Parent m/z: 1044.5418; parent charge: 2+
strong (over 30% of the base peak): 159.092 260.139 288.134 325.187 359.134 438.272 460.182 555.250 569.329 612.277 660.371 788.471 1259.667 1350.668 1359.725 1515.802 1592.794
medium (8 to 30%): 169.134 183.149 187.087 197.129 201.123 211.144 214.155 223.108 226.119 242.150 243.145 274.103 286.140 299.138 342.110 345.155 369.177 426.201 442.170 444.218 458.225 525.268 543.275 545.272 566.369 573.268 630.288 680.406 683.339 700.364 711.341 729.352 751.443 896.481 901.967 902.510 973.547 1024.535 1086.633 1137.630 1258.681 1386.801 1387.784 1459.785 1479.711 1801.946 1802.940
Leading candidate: TWGDLGVTGDLANKPVQLFG
Assignment confidence: near certain, 99%
Molecular formula: C95H146N24O29; Precursor mass error: +0.1 ppm; Bonds covered: 13 of 19; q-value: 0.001; Measured neutral mass: 2087.069 Da
Labelled peaks:
m/z 223.11: y2
m/z 660.37: y6
m/z 788.47: y7
m/z 902.51: y8
m/z 973.55: y9
m/z 1086.63: y10
m/z 1258.68: y12
m/z 1359.73: y13
m/z 288.13: b2
m/z 345.16: b3
m/z 460.18: b4
m/z 573.27: b5
m/z 630.29: b6
m/z 729.35: b7
m/z 442.17: b4-H2O
m/z 555.25: b5-H2O
m/z 612.28: b6-H2O
m/z 711.34: b7-H2O
m/z 260.14: a2
m/z 545.27: a5
m/z 169.13: internal-PV-CO
m/z 197.13: internal-PV
m/z 201.12: internal-VT
m/z 214.16: internal-QL-CO
m/z 242.15: internal-QL
m/z 243.15: internal-NK
m/z 274.10: internal-TGD
m/z 286.14: internal-GDL
m/z 325.19: internal-PVQ
m/z 359.13: internal-WGD
m/z 438.27: internal-PVQL
m/z 159.09: imm W

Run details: Cleaved with trypsin. Spectra were acquired on Q Exactive.